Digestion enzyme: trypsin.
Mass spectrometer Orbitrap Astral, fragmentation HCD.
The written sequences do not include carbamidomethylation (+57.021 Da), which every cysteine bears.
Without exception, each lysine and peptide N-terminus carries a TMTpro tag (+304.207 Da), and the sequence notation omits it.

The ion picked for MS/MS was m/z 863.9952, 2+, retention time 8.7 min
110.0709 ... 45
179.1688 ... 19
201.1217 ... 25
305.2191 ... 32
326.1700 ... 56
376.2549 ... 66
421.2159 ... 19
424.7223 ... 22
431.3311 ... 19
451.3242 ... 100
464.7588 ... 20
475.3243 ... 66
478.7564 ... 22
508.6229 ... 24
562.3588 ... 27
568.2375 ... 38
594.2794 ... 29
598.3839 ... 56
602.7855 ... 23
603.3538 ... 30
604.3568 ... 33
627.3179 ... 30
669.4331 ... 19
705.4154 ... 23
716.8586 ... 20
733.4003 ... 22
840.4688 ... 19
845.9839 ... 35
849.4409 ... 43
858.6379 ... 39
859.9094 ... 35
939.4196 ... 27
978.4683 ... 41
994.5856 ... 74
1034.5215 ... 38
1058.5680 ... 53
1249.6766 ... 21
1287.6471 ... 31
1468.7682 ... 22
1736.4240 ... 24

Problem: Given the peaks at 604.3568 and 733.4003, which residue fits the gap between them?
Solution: A residue mass of 129.0426, that of glutamate (E), matches the observed gap of 129.0435.

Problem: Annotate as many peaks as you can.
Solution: 326.17 int(PLN(deam)), 376.25 b1+, 451.32 y1+, 475.32 b2+, 598.38 y2+, 604.36 b3+, 669.43 y3+, 733.40 b4+, 994.59 y6+, 1058.57 b7+

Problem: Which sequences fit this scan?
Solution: AVEEPLN(deam)AFK [0.98]

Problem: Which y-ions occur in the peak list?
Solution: y1, y2, y3 and y6.